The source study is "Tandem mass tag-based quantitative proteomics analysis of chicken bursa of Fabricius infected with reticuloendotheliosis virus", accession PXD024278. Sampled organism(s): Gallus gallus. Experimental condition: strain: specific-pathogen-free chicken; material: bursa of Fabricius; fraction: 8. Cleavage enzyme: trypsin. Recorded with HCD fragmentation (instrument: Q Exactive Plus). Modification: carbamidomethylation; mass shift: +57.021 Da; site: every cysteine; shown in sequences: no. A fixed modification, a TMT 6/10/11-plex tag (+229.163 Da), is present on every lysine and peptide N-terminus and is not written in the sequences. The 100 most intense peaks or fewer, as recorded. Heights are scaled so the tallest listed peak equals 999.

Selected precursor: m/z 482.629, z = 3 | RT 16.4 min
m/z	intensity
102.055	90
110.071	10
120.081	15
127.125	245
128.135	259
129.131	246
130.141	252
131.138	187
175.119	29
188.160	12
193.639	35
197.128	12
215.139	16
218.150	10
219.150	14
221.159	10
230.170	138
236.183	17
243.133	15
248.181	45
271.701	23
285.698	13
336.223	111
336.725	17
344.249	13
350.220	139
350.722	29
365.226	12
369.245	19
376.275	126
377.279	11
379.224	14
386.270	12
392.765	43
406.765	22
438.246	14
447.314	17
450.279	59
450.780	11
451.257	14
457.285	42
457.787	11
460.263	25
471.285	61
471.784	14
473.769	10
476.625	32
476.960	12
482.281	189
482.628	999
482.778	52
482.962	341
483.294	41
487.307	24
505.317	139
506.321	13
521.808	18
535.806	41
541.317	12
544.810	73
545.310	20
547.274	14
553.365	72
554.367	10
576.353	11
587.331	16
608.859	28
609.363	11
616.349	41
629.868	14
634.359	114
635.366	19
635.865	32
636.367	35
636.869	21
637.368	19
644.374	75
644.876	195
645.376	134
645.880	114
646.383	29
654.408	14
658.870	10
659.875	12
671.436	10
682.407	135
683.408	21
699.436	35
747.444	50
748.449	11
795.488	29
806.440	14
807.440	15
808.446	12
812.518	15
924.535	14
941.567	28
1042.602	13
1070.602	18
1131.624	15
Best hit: RLAELEEK
Match confidence: confident, 99%
Close rivals: none in contention
Molecular formula: C58[13C]8H114N14[15N]2O19
Calculated mass: 1444.8655 Da
Explained intensity: 70%
Measured neutral mass: 1444.865 Da
Fragment matches: p 3+ (482.628); p 3+ 13C (482.962); reporter (128.135); reporter (130.141); reporter (129.131); reporter (127.125); reporter (131.138); b4 2+ (350.220); y2 (505.317); cleaved tag (230.170); b4-NH3 (682.407); y1 (376.275); y3 (634.359); E immonium (102.055); b3-NH3 (553.365); b6 2+ (471.285); y4 (747.444); p 3+ 13C2 (483.294); y3-H2O (616.349); b7 2+ (535.806); b1 2+ (193.639); b4 (699.436); p-H2O 3+ (476.625); b4 2+ 13C (350.722); b5-NH3 (795.488); b6 (941.567); y2-H2O (487.307); b5 2+ (406.765); b4-NH3 13C (683.408); y3 13C (635.366); y7-H2O 2+ (521.808); b7 (1070.602); internal-EL-CO (215.139); internal-EL (243.133); b5 (812.518); b6-NH3 (924.535); b6 2+ 13C (471.784); y2 13C (506.321); y7-H2O (1042.602); b3 2+ (285.698); p-H2O 3+ 13C (476.960); b1 (386.270); y4 13C (748.449); y1 13C (377.279); a4 (671.436); b3-NH3 13C (554.367)